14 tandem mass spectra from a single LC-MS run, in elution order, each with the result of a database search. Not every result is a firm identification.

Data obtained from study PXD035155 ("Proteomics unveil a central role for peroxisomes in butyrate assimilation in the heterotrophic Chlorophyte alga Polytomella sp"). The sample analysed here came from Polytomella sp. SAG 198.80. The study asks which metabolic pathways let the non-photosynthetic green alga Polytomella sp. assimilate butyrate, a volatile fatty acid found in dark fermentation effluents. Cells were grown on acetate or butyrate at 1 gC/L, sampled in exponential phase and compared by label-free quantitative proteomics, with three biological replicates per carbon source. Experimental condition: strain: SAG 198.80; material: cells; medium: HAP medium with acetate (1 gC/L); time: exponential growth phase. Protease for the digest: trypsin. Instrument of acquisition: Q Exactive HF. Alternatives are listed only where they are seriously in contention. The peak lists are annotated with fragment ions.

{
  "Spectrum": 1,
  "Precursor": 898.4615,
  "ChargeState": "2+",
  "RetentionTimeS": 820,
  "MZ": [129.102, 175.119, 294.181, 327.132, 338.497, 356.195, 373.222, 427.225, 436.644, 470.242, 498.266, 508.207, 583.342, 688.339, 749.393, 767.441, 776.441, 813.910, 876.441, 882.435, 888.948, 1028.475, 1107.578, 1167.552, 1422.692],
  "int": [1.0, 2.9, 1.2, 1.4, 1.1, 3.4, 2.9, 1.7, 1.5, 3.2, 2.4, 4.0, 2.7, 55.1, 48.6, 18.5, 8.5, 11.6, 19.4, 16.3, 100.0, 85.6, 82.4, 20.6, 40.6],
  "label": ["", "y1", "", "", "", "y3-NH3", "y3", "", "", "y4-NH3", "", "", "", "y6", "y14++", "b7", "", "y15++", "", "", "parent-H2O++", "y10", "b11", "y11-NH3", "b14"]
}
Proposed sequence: APESLLRPGADSNNPTR isolated at M+1
Posterior probability: 90%
Formula: C74H123N25O27; Intensity explained: 89%

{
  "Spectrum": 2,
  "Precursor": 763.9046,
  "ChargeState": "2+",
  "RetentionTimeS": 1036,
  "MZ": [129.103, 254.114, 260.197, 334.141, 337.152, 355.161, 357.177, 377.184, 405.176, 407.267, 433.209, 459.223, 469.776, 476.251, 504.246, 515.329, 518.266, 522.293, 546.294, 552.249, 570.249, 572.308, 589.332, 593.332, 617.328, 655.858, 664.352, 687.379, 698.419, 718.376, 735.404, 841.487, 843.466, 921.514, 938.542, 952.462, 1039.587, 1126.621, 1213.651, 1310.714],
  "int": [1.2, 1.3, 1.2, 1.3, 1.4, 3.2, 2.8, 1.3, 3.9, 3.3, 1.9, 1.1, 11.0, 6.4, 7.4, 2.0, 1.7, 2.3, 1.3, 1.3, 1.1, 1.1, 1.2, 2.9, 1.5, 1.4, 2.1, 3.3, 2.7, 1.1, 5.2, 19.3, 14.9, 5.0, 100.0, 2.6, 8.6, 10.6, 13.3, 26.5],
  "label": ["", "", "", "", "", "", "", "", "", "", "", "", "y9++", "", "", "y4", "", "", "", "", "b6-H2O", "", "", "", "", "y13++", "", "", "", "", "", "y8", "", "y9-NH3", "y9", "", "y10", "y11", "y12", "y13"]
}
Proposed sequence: NTPSSTPPSAAQVLR isolated at M+1
Posterior probability: 99%
Formula: C64H108N20O23; Intensity explained: 71%

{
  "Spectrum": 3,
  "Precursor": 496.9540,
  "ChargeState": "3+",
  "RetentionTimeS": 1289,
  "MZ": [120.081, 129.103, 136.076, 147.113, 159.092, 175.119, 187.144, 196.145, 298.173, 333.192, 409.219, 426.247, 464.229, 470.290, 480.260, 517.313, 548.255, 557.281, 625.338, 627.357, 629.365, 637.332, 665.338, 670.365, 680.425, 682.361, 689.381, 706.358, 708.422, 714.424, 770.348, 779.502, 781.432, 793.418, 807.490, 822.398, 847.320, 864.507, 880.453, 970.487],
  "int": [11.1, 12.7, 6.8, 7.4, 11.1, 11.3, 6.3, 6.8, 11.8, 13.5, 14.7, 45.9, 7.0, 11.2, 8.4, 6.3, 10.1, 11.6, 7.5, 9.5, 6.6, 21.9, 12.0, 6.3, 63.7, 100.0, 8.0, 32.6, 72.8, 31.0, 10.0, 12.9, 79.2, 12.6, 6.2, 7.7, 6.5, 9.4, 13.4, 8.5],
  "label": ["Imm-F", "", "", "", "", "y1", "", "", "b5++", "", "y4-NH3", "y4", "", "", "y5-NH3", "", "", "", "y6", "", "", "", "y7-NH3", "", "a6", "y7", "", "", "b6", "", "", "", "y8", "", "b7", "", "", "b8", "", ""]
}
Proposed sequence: PRPFPIVGQAPGPR
Posterior probability: 90%
Formula: C69H109N21O16; Mass error: +2.7 ppm; Intensity explained: 60%

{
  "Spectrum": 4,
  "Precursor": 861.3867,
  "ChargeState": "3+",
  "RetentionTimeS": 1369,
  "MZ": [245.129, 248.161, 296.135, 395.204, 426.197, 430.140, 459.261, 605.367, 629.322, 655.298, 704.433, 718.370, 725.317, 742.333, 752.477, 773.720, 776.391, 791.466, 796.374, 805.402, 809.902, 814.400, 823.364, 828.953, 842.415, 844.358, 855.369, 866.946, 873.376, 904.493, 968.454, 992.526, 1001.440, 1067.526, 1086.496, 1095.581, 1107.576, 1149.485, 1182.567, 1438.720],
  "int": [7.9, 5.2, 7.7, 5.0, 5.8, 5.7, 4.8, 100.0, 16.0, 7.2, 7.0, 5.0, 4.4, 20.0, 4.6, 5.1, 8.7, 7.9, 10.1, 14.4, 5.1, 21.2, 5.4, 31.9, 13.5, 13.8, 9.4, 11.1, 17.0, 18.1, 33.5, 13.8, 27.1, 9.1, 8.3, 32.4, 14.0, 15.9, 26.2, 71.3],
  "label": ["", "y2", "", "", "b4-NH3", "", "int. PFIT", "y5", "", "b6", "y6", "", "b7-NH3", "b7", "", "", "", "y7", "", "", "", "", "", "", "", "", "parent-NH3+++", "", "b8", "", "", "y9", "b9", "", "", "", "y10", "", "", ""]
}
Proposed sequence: KAENPDSMQEDDNDSNSVPFITK isolated at M+1
Posterior probability: 90%
Formula: C106H165N29O44S; Intensity explained: 37%

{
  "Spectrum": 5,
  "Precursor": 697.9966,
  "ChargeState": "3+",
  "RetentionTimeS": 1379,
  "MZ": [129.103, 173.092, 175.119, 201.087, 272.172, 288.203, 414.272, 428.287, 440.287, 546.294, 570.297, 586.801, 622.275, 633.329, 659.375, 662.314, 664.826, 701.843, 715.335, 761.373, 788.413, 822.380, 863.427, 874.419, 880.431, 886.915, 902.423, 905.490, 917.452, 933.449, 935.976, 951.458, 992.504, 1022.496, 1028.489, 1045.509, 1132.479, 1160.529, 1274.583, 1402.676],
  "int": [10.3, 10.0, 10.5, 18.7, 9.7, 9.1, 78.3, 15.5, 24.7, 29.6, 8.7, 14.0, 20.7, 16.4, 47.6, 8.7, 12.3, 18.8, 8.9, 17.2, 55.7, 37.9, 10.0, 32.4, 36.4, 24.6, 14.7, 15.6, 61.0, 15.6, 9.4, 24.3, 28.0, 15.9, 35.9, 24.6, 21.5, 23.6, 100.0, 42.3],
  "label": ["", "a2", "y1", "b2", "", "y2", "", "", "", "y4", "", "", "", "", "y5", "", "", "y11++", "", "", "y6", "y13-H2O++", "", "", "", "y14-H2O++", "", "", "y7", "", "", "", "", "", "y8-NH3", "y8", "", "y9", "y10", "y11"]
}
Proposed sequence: AEVEQMKNDQEELEELR isolated at M+2
Posterior probability: 98%
Formula: C85H140N24O35S; Intensity explained: 54%

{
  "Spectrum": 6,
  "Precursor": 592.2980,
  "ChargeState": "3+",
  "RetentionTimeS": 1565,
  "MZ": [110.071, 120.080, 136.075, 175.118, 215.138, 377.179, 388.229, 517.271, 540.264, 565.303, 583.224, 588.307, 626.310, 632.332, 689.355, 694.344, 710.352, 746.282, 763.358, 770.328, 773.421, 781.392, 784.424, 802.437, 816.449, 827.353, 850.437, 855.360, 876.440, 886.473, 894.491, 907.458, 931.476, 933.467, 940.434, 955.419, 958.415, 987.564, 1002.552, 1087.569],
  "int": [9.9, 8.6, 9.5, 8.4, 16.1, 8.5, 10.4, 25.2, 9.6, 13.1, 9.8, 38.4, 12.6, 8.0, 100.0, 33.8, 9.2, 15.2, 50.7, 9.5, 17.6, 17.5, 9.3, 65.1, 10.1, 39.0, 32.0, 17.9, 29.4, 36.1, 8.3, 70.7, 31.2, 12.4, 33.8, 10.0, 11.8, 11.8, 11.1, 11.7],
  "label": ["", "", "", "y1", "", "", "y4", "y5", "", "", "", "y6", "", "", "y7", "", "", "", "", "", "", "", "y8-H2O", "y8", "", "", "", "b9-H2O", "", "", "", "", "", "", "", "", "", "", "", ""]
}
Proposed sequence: ALAGTPSDC(cam)VLTAEAAAR isolated at M+1
Posterior probability: 90%
Formula: C73H124N22O27S; Intensity explained: 31%

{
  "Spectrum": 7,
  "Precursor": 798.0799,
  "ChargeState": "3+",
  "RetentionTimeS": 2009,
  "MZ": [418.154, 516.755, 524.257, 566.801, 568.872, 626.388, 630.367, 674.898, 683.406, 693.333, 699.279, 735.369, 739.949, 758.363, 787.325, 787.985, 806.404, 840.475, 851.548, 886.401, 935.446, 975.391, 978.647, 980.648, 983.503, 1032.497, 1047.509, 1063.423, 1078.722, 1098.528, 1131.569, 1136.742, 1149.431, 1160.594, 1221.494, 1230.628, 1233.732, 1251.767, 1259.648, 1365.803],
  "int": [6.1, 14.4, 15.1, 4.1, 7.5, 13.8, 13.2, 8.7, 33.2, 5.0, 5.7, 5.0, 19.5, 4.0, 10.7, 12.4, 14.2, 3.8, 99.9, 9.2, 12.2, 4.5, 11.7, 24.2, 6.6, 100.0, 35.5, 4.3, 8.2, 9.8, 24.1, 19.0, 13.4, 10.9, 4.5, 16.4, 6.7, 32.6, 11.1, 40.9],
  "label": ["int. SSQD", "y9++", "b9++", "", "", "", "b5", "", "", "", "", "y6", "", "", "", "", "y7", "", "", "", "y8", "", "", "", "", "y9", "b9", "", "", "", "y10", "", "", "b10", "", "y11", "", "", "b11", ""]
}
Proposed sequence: M(ox)KQLISSQDIVVPEAC(cam)SIEVK isolated at M+2
Posterior probability: 90%
Formula: C102H176N26O35S2; Intensity explained: 40%

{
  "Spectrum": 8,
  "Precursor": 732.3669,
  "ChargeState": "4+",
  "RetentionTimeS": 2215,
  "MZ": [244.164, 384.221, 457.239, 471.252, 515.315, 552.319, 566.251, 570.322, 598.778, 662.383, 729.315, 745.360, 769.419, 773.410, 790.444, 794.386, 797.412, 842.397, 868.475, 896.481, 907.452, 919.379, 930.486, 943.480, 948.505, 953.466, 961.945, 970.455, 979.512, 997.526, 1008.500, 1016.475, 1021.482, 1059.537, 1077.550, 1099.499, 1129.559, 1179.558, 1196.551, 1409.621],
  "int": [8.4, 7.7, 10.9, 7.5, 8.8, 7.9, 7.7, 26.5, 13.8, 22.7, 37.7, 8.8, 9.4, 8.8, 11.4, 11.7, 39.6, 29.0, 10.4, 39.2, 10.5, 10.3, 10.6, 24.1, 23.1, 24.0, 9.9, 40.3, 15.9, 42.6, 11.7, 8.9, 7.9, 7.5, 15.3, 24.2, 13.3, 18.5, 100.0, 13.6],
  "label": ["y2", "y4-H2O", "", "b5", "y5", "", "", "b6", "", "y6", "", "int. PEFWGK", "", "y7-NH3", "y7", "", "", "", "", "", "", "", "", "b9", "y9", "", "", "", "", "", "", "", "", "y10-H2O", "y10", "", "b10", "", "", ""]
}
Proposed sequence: IGGDKVPEFWGKPSSYTEGTQFLGTPK
Posterior probability: 90%
Formula: C135H200N32O41; Mass error: -5.6 ppm; Intensity explained: 26%

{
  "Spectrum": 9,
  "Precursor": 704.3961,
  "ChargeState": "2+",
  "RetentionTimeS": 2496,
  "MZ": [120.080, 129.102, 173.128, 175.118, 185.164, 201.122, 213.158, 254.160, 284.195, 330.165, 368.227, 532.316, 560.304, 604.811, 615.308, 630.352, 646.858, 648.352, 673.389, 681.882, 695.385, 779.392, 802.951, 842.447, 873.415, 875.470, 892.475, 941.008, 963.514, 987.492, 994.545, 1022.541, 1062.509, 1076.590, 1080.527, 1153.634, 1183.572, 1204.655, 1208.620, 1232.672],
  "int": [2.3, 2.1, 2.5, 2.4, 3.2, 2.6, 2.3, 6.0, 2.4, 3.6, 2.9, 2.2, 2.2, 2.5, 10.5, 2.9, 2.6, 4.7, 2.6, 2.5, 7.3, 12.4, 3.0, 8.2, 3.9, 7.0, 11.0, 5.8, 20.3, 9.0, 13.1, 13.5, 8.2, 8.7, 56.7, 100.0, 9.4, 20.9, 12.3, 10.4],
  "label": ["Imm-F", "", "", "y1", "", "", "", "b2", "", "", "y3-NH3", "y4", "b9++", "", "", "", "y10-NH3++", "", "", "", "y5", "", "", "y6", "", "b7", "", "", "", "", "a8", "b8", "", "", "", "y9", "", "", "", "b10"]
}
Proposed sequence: PRPTIFYFPLR isolated at M+1
Posterior probability: 99%
Formula: C70H103N17O14; Intensity explained: 44%

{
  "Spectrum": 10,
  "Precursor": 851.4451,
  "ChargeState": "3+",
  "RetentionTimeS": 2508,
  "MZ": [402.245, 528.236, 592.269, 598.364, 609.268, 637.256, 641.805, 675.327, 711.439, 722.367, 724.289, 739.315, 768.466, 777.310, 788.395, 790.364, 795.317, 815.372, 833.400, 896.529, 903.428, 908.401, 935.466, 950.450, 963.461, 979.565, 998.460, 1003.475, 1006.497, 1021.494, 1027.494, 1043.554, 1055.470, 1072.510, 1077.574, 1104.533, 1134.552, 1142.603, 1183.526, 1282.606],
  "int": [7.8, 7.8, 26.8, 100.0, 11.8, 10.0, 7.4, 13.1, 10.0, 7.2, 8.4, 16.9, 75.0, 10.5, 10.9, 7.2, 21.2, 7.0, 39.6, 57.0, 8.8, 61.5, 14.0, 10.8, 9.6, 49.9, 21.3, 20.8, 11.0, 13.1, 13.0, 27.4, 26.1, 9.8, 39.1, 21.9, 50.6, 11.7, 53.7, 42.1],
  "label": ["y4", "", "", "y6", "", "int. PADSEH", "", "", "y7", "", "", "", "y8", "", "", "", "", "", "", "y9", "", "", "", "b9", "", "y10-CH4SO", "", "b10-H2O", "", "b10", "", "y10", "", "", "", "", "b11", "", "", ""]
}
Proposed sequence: ILPADSEHSAIFQVM(ox)QGLPVGGLR isolated at M+1
Posterior probability: 80%
Runners-up: ILPADSEHSAIFQ(deam)VM(ox)QGLPVGGLR - 10%
A deamidated peptide is hard to tell from a heavier isotope of the unmodified one.

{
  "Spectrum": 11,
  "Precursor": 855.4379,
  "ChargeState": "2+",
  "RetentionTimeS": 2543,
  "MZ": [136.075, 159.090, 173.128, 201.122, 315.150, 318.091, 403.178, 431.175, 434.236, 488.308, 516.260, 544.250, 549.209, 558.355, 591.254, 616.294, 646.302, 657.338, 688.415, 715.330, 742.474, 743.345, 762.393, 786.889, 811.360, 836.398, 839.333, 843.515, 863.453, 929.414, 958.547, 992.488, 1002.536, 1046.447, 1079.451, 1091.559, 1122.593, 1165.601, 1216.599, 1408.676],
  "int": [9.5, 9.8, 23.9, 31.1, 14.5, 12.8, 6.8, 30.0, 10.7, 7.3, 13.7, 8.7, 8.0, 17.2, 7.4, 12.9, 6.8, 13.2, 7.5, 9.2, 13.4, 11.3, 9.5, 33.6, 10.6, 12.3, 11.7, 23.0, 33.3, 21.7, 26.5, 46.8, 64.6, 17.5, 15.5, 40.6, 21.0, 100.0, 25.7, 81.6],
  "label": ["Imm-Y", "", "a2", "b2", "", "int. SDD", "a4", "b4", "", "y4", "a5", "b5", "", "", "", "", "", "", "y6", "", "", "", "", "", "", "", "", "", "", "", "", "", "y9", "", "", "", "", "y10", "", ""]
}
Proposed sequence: LSDDIYAQDSIDLLK isolated at M+1
Posterior probability: 90%
Formula: C75H121N17O28; Intensity explained: 36%

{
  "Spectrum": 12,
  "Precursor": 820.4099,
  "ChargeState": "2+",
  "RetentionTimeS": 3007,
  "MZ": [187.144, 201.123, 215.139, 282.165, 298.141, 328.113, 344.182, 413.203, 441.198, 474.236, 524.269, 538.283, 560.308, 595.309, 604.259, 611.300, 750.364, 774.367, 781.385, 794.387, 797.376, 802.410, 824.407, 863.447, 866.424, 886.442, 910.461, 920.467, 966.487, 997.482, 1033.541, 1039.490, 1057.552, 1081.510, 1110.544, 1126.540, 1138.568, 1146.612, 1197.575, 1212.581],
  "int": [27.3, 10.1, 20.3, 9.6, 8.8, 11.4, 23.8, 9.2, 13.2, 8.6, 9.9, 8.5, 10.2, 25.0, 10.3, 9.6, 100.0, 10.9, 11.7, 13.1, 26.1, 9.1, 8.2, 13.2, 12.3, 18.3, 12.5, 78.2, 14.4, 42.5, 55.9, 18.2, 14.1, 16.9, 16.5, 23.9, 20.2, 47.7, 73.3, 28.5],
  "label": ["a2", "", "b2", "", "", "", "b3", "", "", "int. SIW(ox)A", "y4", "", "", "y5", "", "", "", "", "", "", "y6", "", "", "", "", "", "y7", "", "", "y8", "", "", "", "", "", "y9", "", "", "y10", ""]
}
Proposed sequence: TLEVAESIW(ox)AETFK
Posterior probability: 70%

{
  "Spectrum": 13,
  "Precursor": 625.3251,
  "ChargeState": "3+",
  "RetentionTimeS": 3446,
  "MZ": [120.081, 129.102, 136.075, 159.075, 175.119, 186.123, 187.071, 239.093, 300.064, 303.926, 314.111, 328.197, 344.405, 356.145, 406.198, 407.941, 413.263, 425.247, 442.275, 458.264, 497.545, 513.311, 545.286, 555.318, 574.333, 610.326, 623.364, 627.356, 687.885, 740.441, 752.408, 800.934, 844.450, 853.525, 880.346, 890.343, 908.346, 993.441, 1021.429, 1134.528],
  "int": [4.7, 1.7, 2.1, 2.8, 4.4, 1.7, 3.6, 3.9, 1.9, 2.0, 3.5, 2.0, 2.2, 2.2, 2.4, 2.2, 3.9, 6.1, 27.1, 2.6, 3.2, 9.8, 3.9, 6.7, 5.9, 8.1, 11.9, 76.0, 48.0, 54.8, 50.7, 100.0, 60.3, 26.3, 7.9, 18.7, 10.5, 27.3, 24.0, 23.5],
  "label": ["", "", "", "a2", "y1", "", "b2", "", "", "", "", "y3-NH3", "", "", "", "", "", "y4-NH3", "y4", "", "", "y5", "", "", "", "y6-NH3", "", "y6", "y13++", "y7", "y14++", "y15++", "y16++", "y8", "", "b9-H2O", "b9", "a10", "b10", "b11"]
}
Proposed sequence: GESPEEVASILLNAPGLR, carrying a sodium ion in place of a proton (+21.982 Da) at an undetermined site
Posterior probability: 90%

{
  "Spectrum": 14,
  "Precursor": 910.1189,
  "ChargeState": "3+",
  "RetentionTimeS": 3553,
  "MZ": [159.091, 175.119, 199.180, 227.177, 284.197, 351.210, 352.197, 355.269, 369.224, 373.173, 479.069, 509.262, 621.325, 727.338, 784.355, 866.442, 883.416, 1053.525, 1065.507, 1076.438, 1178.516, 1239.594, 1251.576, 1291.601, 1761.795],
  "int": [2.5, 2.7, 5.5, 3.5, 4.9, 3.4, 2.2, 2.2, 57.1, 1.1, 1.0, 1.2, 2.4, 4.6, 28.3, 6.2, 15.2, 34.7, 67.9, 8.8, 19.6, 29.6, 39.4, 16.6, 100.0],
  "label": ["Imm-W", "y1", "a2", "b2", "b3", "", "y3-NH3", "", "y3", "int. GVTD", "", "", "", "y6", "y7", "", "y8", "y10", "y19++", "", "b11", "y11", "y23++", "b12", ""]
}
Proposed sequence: IIGVTDPEDDTIVVWGLVGENDPPR and a sodium ion in place of a proton (+21.982 Da), position not fixed by the fragments
Posterior probability: 90%